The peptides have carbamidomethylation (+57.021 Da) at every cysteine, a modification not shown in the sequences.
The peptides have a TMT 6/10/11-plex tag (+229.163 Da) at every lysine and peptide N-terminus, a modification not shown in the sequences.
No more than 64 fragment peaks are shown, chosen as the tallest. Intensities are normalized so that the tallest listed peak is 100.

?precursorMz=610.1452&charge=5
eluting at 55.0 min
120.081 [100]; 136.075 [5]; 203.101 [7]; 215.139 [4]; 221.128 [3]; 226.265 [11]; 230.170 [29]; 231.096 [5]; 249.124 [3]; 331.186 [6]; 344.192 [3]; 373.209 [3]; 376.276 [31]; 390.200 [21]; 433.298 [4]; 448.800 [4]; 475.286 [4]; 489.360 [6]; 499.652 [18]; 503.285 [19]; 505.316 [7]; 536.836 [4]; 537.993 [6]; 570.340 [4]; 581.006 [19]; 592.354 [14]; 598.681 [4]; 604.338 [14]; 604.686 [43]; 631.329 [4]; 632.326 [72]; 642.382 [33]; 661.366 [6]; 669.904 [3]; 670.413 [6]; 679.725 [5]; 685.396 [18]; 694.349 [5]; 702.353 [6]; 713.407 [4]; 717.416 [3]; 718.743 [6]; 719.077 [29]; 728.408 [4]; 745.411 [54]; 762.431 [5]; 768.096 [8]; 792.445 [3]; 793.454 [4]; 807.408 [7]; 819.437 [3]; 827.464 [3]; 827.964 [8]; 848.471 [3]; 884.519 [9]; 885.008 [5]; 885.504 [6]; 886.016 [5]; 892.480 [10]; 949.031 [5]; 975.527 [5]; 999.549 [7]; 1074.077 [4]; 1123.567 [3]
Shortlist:
#1 CLELFTELAEDKENYKK (99%)
Formula: C126[13C]16H228N26[15N]4O40S; Calculated monoisotopic mass: 3045.6868 Da; Share of listed intensity explained: 75%; Bonds covered: 14 of 16; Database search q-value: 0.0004; Source protein: Heat shock protein HSP 90-alpha (HSP90AA1, P07900); Location: 420-436; Stretches of unproven order: E13-N14, Y15-K16
Explained peaks: 120.081 [imm. F]; 632.326 [b3+]; 745.411 [b4+]; 604.686 [y9+++]; 642.382 [y10+++]; 376.276 [y1+]; 719.077 [y12+++]; 230.170 [intact tag]; 390.200 [b1+]; 503.285 [b2+]; 581.006 [y8+++]; 685.396 [y11+++]; 499.652 [y6+++]; 604.338 [a3+]; 892.480 [b5+]; 768.096 [y13+++]; 203.101 [int(TE-CO)]; 537.993 [y7+++]; 762.431 [prec++++]; 231.096 [int(TE)]; 136.075 [imm. Y]; 448.800 [y3++]; 570.340 [y5++]; 475.286 [a2+]; 717.416 [a4+]; 221.128 [int(FT-CO)]; 249.124 [int(FT)]

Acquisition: The sample was obtained from Homo sapiens. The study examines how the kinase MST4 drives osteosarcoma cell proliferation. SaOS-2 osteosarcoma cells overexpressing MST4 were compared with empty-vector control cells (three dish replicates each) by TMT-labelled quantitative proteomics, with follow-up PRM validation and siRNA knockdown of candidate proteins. Sample conditions: strain: SaOS-2; material: osteosarcoma cells; tmt mix: MST4 overexpression and empty vector control, three replicates each. The proteins were cleaved with trypsin. Peptides were fragmented with HCD and the spectra were recorded on Orbitrap Fusion.